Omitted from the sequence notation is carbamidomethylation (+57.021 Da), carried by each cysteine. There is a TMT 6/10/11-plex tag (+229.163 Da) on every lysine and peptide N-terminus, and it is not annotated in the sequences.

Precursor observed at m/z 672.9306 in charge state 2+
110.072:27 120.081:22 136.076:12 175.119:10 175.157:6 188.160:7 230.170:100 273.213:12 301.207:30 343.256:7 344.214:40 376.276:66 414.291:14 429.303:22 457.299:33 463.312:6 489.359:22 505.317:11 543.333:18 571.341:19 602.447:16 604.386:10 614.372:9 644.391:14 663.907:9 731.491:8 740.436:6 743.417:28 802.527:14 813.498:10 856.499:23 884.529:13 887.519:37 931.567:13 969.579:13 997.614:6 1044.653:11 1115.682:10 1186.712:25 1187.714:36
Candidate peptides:
1) AIQ(deam)AELLK 99%
Modified residues: deamidation on Q3; Chemical formula: C56[13C]8H111N11[15N]2O17; Bonds covered: 7 of 7; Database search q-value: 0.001; Species: Mus musculus; Precursor neutral mass: 1343.847 Da; Stretches of unproven order: none
Peak annotations:
| m/z | ion |
|---|---|
| 376.276 | y1 |
| 489.359 | y2 |
| 602.447 | y3 |
| 731.491 | y4 |
| 802.527 | y5 |
| 931.567 | y6 |
| 1044.653 | y7 |
| 301.207 | b1 |
| 414.291 | b2 |
| 543.333 | b3 |
| 614.372 | b4 |
| 743.417 | b5 |
| 856.499 | b6 |
| 969.579 | b7 |
| 273.213 | a1 |
| 230.170 | cleaved tag |

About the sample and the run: Organism(s): Mus musculus. The sample: material: bone marrow myeloid progenitor cells (Lineage- Sca1- Kit+); genotypes mixed: control (Elp3 floxed) and Elp3-deficient (Elp3 floxed vav-iCre), 3 each. Cleaved with trypsin. Which instrument? Q Exactive.